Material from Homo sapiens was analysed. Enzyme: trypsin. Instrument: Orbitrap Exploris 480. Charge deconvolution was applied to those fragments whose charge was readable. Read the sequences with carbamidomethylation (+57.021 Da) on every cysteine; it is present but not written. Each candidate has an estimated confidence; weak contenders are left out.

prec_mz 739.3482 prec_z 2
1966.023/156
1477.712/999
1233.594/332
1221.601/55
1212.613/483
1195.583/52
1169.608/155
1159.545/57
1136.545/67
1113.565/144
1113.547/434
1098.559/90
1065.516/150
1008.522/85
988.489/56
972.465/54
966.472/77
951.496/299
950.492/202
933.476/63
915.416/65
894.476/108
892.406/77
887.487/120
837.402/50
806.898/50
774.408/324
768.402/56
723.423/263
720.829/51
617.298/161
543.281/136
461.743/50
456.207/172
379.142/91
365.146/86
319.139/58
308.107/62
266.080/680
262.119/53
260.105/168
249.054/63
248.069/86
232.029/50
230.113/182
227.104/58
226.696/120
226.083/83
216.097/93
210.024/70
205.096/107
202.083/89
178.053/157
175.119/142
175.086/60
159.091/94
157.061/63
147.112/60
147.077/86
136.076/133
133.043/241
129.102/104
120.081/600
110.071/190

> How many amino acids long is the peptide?
It contains 14 residues.

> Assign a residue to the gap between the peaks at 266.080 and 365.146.
The two peaks differ by 99.066; this matches valine (V), residue mass 99.068.

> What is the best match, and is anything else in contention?
FGGGPAVNHLYVCS
Estimated probability: 0.99

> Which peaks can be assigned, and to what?
110.071  immonium H
120.081  immonium F
133.043  immonium C(cam)
136.076  immonium Y
205.096  b2
248.069  y2-H2O
262.119  b3
266.080  y2
319.139  b4
365.146  y3
837.402  b9
892.406  y7
933.476  b10-NH3
950.492  b10
1113.547  b11
1159.545  y10
1195.583  b12-NH3
1212.613  b12

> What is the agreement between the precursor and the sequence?
Compared with the calculated m/z (739.3483), the error amounts to -0.1 ppm.

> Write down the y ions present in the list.
y2, y3, y7 and y10.

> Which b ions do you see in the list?
b2, b3, b4, b9, b10, b11 and b12.